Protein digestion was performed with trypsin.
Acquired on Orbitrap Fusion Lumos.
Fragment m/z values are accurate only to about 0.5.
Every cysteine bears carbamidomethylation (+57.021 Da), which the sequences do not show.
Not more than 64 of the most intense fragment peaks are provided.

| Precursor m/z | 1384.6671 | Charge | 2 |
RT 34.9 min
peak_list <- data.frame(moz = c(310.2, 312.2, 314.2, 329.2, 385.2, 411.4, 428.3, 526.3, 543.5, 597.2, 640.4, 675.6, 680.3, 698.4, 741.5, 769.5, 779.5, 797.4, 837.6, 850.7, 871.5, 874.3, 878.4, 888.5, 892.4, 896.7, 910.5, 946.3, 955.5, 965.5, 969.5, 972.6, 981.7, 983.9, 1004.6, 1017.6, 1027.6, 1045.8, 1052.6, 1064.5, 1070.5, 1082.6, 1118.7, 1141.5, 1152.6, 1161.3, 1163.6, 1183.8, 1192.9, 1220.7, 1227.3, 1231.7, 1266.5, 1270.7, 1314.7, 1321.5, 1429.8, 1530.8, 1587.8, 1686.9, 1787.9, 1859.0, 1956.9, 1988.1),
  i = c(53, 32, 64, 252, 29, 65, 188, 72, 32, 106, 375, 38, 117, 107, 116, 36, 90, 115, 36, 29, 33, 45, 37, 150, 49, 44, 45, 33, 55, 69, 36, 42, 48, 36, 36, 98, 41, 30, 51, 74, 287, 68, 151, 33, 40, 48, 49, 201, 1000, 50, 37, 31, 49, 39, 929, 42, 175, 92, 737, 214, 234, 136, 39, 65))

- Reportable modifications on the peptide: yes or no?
  Modifications to report: none.

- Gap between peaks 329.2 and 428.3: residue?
  The distance between the peaks is 99.1, which fits the residue mass of valine (V), 99.1.

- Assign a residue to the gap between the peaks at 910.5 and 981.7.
  The residue mass of alanine (A) is 71.0, which matches the gap of 71.2.

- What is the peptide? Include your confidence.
  VVDAPPDSEATVGTDPVTEFTPDVPGR
Certainty: 0.99

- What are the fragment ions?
  y3-NH3 (312.2) | b3 (314.2) | y3 (329.2) | b4 (385.2) | y4-NH3 (411.4) | y4 (428.3) | y5-NH3 (526.3) | y5 (543.5) | y6 (640.4) | y7 (741.5) | y8-NH3 (871.5) | y8 (888.5) | b9-H2O (892.4) | b9 (910.5) | b10 (981.7) | y9 (1017.6) | b11-H2O (1064.5) | b11 (1082.6) | y10 (1118.7) | b12-H2O (1163.6) | y23-H2O^2+ (1183.8) | y23^2+ (1192.9) | b13-H2O (1220.7) | y12 (1314.7) | y13 (1429.8) | y14 (1530.8) | y15 (1587.8) | y16 (1686.9) | y17 (1787.9) | y18 (1859.0) | y19 (1988.1)

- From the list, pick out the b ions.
  b3, b4, b9, b10 and b11.

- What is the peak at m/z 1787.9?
  Assignment for m/z 1787.9: y17, i.e. the last 17 residues (TVGTDPVTEFTPDVPGR), charge 1+.

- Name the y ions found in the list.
  y3, y4, y5, y6, y7, y8, y9, y10, y12, y13, y14, y15, y16, y17, y18, y19 and y23.

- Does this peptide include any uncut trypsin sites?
  Zero missed sites.